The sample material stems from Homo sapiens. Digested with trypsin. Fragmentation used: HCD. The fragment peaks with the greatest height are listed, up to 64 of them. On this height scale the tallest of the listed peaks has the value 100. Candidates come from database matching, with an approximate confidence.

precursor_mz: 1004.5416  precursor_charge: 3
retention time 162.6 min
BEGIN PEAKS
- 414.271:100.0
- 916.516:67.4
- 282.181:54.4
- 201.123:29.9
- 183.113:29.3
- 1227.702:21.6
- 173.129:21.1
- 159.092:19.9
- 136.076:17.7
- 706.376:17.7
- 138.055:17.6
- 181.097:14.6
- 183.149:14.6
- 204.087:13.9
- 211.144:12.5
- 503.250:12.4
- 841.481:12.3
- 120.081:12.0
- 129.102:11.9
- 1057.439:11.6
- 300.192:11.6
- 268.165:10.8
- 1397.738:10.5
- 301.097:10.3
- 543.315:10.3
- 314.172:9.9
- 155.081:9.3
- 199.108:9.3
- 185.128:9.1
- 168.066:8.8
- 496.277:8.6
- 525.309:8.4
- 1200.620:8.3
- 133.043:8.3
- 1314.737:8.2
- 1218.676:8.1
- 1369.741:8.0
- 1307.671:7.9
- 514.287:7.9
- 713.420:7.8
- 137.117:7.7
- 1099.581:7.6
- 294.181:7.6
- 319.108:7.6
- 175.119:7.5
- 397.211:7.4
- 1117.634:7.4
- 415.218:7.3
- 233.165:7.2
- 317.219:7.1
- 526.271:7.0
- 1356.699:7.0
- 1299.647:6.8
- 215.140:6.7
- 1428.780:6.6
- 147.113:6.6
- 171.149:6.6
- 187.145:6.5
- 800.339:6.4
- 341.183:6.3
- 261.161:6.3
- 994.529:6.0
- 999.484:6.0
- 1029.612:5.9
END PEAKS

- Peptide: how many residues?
  The peptide has 27 residues.

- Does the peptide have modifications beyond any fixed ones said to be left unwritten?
  No, none to report.

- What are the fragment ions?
  147.113: y1 +K, 317.219: y3 +GL, 414.271: y4 +P, 543.315: y5 +E, 706.376: y6 +Y, 916.516: y8 +PI, 1029.612: y9 +L, 1227.702: y11 +PT, 1314.737: y12 +S, 1428.780: y13 +N, 1356.699: y24++, 201.123: b2 +VT, 300.192: b3 +V, 514.287: b5 +VD, 1099.581: b10, 1397.738: b13 +INA, 129.102: y1-H2O, 525.309: y5-H2O, 183.113: b2-H2O, 282.181: b3-H2O, 496.277: b5-H2O, 173.129: a2, 1369.741: a13, 155.081: internal PG, 181.097: internal PT-H2O, 183.149: internal LP-CO, 187.145: internal TL-CO, 199.108: internal PT, 211.144: internal LP, 215.140: internal TL, 268.165: internal PGL, 314.172: internal VVD, 397.211: internal EPGL, 415.218: internal TVVD, 503.250: internal PIYE, 136.076: immonium Y, 159.092: immonium W

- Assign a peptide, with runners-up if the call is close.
  VTVVDVNESRINAWNSPTLPIYEPGLK
Estimated probability: 0.99

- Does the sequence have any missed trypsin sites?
  No cut occurred after R10, so the count is 1.

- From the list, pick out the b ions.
  b2, b3, b5, b10 and b13.